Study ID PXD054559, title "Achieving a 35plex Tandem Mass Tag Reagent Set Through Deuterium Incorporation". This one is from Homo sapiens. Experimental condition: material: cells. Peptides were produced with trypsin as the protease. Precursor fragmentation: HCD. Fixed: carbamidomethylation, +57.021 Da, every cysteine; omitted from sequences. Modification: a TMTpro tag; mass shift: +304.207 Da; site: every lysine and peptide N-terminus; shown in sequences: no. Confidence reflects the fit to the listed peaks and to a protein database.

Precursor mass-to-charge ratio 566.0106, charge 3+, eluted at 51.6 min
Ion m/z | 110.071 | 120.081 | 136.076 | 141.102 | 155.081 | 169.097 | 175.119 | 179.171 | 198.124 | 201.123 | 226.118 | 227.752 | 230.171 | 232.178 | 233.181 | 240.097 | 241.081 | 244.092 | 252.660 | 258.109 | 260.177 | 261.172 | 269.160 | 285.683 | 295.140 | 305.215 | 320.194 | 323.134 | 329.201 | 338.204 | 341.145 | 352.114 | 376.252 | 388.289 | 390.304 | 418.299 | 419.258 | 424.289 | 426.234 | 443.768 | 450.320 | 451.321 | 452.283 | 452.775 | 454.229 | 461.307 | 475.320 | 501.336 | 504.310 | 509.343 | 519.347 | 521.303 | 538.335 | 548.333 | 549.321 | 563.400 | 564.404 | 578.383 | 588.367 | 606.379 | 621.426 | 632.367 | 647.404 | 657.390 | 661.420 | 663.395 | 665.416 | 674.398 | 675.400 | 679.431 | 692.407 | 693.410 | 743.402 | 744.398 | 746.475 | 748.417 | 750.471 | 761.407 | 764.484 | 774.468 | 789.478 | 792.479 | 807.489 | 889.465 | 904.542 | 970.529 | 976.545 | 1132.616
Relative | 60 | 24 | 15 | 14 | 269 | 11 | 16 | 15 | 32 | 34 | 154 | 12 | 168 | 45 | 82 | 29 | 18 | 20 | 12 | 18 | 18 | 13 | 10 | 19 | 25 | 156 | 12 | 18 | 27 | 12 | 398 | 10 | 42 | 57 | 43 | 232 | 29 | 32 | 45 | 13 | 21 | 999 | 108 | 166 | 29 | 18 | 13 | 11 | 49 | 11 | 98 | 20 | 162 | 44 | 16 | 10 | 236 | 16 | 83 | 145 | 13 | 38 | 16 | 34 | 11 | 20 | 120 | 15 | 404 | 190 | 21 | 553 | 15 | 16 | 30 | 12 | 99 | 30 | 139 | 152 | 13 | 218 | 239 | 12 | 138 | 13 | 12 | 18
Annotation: 451.321 (y1), 564.404 (y2), 679.431 (y3), 750.471 (y4), 807.489 (y5), 904.542 (y6), 452.775 (y6(2+)), 418.299 (b1), 519.347 (b2), 606.379 (b3), 693.410 (b4), 792.479 (b5), 1132.616 (b9), 661.420 (y3-H2O), 789.478 (y5-H2O), 443.768 (y6-H2O(2+)), 501.336 (b2-H2O), 588.367 (b3-H2O), 675.400 (b4-H2O), 774.468 (b5-H2O), 390.304 (a1), 578.383 (a3), 665.416 (a4), 764.484 (a5), 155.081 (internal PG), 226.118 (internal PGA), 244.092 (internal GAD), 341.145 (internal PGAD), 454.229 (internal PGADI), 305.215 (whole tag)
Peptide call: LTSSVPGADIK
Confidence in the match: secure
Theoretical neutral mass: 1695.0064 Da
Explained intensity: 75%
Bonds covered: 10 of 10
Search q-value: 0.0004
Protein: IQ motif and SEC7 domain-containing protein 1 (IQSEC1, Q6DN90)
Species: Homo sapiens